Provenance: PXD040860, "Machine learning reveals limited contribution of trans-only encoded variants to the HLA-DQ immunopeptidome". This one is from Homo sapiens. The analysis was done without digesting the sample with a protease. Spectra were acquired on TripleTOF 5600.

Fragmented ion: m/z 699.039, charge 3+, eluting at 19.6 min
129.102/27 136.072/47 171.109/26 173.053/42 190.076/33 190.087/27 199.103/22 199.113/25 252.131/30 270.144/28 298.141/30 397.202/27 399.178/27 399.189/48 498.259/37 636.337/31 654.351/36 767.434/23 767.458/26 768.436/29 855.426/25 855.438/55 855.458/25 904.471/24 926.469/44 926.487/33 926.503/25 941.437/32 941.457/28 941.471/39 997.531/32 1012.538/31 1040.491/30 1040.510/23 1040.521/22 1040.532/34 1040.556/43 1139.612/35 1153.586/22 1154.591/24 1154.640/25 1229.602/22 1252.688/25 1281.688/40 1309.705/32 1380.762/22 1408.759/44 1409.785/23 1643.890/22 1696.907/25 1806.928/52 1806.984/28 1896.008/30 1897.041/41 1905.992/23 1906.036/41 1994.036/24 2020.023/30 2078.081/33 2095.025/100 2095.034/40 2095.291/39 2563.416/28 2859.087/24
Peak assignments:
190.09 y2
1229.60 y11
1696.91 y16
1897.04 y18
1994.04 y19
997.53 y19++
199.10 b2
270.14 b3
399.19 b4
498.26 b5
654.35 b7
767.43 b8
1409.79 b14
1643.89 b16
1806.93 b17
1905.99 b18
2020.02 b19
173.05 y2-NH3
1154.59 y10-H2O
904.47 y17-H2O++
252.13 b3-H2O
636.34 b7-H2O
171.11 a2
298.14 internal PAE
Putative peptide: TPAEVGVLVGKDRSSFYVNG
Posterior probability: 99%
Modifications: none | Monoisotopic mass: 2094.0746 Da | Share of listed intensity explained: 35% | Organism: Homo sapiens | Precursor neutral mass: 2094.095 Da